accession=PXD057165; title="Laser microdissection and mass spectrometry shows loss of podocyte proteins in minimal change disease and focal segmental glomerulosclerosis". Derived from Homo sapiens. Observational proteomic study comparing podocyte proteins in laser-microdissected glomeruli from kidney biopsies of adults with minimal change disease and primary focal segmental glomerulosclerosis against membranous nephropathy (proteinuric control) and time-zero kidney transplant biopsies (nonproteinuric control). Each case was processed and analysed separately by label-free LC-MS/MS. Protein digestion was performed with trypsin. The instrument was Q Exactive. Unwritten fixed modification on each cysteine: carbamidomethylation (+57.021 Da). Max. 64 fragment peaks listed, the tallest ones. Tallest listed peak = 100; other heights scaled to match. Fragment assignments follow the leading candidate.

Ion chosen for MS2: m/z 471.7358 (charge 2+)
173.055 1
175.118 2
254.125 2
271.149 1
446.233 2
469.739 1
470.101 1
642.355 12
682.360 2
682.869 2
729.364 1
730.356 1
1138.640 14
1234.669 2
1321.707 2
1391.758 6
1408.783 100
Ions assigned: [(173.055, "b2"), (175.118, "y1"), (446.233, "y4"), (642.355, "y6")]
Rank 1: DGQPVSSPR
Est. probability: 90%
Molecular formula: C38H63N13O15; Calculated monoisotopic mass: 941.4567 Da; Mass error: +0.4 ppm; Share of listed intensity explained: 11%; Neutral mass: 941.457 Da; Order not fixed by the main ion series: D1-G2, P4-V5, S6-P8